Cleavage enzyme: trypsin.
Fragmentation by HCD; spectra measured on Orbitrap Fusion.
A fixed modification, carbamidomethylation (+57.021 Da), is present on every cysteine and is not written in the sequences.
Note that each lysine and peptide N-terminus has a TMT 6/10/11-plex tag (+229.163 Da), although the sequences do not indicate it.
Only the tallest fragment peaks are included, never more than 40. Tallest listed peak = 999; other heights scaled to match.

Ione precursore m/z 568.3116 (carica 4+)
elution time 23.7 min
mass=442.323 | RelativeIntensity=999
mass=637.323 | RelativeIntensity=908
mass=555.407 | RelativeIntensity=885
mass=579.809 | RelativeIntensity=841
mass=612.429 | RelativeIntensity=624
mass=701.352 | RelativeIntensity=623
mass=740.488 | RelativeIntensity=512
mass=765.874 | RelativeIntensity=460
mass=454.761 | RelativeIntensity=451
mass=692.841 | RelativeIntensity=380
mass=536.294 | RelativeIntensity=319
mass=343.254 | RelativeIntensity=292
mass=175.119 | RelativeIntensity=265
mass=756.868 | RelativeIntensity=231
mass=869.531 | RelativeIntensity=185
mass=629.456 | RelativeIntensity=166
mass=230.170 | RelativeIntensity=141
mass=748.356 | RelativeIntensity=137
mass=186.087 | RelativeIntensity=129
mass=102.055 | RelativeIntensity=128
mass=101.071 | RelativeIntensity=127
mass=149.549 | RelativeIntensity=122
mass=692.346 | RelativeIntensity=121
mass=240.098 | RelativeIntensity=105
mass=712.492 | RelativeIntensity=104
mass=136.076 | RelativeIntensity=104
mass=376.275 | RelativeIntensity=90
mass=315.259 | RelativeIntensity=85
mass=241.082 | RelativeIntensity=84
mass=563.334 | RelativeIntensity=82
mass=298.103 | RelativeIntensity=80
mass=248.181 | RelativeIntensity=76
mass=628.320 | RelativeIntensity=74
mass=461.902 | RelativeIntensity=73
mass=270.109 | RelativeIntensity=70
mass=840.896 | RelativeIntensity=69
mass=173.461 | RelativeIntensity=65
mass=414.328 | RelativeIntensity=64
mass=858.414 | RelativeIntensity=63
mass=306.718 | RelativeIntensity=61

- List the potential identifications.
  IVLGQEQDSYGGKFDR
Assignment confidence: high
Alternative assignments: none in contention

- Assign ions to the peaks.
  101.07  imm(Q)
102.06  imm(E)
136.08  imm(Y)
175.12  y1
186.09  internal GQ
230.17  tag ion
315.26  a1
343.25  b1
414.33  a2
442.32  b2
454.76  y6^2
536.29  y7^2
555.41  b3
579.81  y8^2
612.43  b4
628.32  y9-18^2
637.32  y9^2
692.35  y10-18^2
692.84  y10-17^2
701.35  y10^2
712.49  a5
740.49  b5
756.87  y11-18^2
765.87  y11^2
858.41  y13^2
869.53  b6

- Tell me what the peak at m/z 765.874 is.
  For m/z 765.874, the assignment is y11^2: the last 11 residues (EQDSYGGKFDR), charge 2+.

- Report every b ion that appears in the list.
  b1, b2, b3, b4, b5 and b6.

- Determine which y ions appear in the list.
  y1, y6, y7, y8, y9, y10, y11 and y13.